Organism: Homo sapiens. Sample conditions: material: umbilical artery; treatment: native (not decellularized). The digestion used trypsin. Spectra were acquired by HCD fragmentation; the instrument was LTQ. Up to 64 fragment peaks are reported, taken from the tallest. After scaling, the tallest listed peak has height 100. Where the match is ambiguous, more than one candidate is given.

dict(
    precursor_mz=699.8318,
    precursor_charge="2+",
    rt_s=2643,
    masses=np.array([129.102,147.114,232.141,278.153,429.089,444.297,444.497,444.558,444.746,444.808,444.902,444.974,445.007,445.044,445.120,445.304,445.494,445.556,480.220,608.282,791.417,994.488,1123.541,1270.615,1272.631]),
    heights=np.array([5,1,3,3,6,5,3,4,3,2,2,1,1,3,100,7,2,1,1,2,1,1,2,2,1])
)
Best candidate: KFEDATVQSDMK
Probability: 0.90
Mods: none | Formula: C59H95N15O22S | Theoretical neutral mass: 1397.6497 Da | Precursor mass error: -0.5 ppm | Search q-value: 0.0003 | Protein match: Heat shock-related 70 kDa protein 2 (HSPA2, P54652) | Location: 78-89 | Precursor neutral mass: 1397.649 Da
Marked peaks: 129.10 [y1-H2O] | 278.15 [y2] | 608.28 [y5] | 480.22 [y4] | 147.11 [y1]